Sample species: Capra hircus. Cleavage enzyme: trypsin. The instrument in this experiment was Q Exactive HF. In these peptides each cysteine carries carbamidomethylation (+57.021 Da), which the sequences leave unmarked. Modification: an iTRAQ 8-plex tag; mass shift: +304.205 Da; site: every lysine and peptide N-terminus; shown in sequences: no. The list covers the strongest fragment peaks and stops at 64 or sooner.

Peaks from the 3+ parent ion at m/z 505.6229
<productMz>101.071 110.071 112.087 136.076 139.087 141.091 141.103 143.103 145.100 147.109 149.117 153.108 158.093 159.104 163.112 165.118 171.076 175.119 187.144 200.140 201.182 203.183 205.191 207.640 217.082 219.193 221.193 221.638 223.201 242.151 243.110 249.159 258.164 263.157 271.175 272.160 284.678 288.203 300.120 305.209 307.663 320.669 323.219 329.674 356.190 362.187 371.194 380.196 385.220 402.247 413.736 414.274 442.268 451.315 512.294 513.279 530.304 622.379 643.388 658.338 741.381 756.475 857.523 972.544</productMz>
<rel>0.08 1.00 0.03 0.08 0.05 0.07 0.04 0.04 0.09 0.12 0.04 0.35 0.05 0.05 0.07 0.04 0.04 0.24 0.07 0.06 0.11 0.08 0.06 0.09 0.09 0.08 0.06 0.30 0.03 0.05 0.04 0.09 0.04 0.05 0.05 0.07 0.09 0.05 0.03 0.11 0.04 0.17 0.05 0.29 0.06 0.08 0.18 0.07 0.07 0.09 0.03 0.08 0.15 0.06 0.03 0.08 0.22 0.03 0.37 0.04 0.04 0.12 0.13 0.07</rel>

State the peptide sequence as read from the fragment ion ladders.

The precursor appears at m/z 505.6229 with charge 3+; its neutral mass is 1513.847 Da.

The y-ion series, read from the C-terminus, with a start of 19.018 (water plus a proton):
y1 175.119: +156.101 = R
y2 288.203: +113.084 = L/I
y3 402.247: +114.044 = N
y4 530.304: +128.057 = Q
y5 643.388: +113.084 = L/I
y6 756.475: +113.087 = L/I
y7 857.523: +101.048 = T
y8 972.544: +115.021 = D
Gap from the last y ion to MH+: 542.31 = tentatively H + T, after taking off the terminal +304.21, order unknown

b ladder, starting at 1.007 for a proton, read from the N-terminus:
b1 442.268: +441.261 = H with the terminal +304.21
b3 658.338: +216.070 = tentatively D + T, or E + S, order unknown

Given the precursor mass, the b ion at 442.268 and the y ion at 972.544 break bonds that are 101.05 apart: T

Record: peptide HTDTIIQNIR, matched; mass 1513.852 Da, calculated. The steps do not tell L from I, so the letters chosen there are not shown by the ladders.

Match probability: 0.99
What each peak is:
m/z 175.119: y1
m/z 288.203: y2
m/z 402.247: y3
m/z 530.304: y4
m/z 643.388: y5
m/z 756.475: y6
m/z 857.523: y7
m/z 972.544: y8
m/z 442.268: b1
m/z 221.638: b1++
m/z 272.160: b2++
m/z 658.338: b3
m/z 329.674: b3++
m/z 380.196: b4++
m/z 158.093: y1-NH3
m/z 271.175: y2-NH3
m/z 385.220: y3-NH3
m/z 512.294: y4-H2O
m/z 513.279: y4-NH3
m/z 263.157: b2-H2O++
m/z 320.669: b3-H2O++
m/z 741.381: b4-H2O
m/z 371.194: b4-H2O++
m/z 414.274: a1
m/z 217.082: int TD
m/z 242.151: int IQ
m/z 243.110: int QN
m/z 356.190: int IQN
m/z 101.071: imm. Q
m/z 110.071: imm. H
m/z 112.087: imm. R-NH3